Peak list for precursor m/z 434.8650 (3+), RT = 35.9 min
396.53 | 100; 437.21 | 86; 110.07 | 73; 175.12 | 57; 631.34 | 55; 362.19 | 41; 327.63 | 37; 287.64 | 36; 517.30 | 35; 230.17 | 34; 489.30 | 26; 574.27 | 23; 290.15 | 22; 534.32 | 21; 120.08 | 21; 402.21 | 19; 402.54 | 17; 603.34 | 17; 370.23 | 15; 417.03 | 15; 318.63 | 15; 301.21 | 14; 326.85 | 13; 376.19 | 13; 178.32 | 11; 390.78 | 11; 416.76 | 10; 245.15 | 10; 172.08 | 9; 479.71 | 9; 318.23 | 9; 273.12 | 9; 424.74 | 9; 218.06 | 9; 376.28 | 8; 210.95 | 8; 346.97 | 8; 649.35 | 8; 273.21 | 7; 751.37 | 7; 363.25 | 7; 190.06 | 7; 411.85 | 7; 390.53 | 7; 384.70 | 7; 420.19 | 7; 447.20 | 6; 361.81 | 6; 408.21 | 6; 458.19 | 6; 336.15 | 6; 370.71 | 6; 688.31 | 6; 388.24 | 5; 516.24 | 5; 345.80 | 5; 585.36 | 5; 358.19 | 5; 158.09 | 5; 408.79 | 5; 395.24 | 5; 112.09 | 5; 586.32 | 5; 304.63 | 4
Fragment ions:
m/z 110.07: immonium H
m/z 112.09: immonium R-NH3
m/z 120.08: immonium F
m/z 158.09: y1-NH3
m/z 175.12: y1
m/z 230.17: intact tag
m/z 273.12: y2-NH3
m/z 273.21: a1
m/z 287.64: y4++
m/z 290.15: y2
m/z 301.21: b1
m/z 336.15: y5-NH3++
m/z 370.23: b2-H3PO4
m/z 384.70: b5-H3PO4++
m/z 402.21: precursor-H3PO4+++
m/z 420.19: y3-NH3
m/z 437.21: y3
m/z 517.30: b3-H3PO4
m/z 574.27: y4
m/z 631.34: b4-H3PO4
m/z 688.31: y5
Plausible peptides: {"[+229.1629]-AS[+79.9663]FNHFDR": "99%"}
Formula: C52[13C]4H81N15[15N]O18P; Mass error: -1.9 ppm; Intensity explained: 50%; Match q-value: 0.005; Order not fixed by the main ion series: S2-F3

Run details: Sample from Mus musculus. Recorded for this sample: strain: C57BL/6J; material: quadriceps muscle; extract: TiO2 phosphopeptide enrichment (acetyl-lysine flow-through); sex: female; mixed groups: young, aged, aged + Corylin, pooled reference. Proteins were proteolysed with trypsin. These spectra were measured on Orbitrap Fusion Lumos.